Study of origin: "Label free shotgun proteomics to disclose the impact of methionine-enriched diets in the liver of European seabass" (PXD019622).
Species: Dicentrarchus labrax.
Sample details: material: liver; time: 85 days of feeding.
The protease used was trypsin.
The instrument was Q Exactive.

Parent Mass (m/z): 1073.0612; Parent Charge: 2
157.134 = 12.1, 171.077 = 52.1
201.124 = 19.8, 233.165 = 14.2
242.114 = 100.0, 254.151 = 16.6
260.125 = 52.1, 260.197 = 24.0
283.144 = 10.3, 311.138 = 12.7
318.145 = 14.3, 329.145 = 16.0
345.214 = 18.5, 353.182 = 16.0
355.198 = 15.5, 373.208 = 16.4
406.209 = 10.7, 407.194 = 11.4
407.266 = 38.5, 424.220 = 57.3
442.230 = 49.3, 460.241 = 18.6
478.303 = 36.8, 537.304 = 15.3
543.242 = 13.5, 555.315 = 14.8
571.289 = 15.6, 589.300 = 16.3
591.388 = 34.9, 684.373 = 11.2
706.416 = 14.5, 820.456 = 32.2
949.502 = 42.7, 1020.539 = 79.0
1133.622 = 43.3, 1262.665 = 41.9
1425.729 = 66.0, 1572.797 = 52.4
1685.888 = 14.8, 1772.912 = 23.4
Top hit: STAISLFYELAENDLAFIK
Match probability: 99%
PTMs: none | Mass error: +1.7 ppm | Explained intensity: 79% | Backbone bonds with an ion: 15 of 18 | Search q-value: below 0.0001 | Protein match: Elongation factor 2 (LOC127349691, A0A8C4GKB0) | Species: Dicentrarchus labrax | Stretches of unproven order: S1-A3, I18-K19
Annotation:
157.134 = 12.1 [?], 171.077 = 52.1 [b2-H2O]
201.124 = 19.8 [int IS], 233.165 = 14.2 [?]
242.114 = 100.0 [b3-H2O], 254.151 = 16.6 [?]
260.125 = 52.1 [b3], 260.197 = 24.0 [y2]
283.144 = 10.3 [int FY-CO], 311.138 = 12.7 [int FY]
318.145 = 14.3 [?], 329.145 = 16.0 [?]
345.214 = 18.5 [a4], 353.182 = 16.0 [?]
355.198 = 15.5 [b4-H2O], 373.208 = 16.4 [b4]
406.209 = 10.7 [?], 407.194 = 11.4 [?]
407.266 = 38.5 [y3], 424.220 = 57.3 [?]
442.230 = 49.3 [b5-H2O], 460.241 = 18.6 [b5]
478.303 = 36.8 [y4], 537.304 = 15.3 [?]
543.242 = 13.5 [?], 555.315 = 14.8 [b6-H2O]
571.289 = 15.6 [?], 589.300 = 16.3 [?]
591.388 = 34.9 [y5], 684.373 = 11.2 [?]
706.416 = 14.5 [y6], 820.456 = 32.2 [y7]
949.502 = 42.7 [y8], 1020.539 = 79.0 [y9]
1133.622 = 43.3 [y10], 1262.665 = 41.9 [y11]
1425.729 = 66.0 [y12], 1572.797 = 52.4 [y13]
1685.888 = 14.8 [y14], 1772.912 = 23.4 [y15]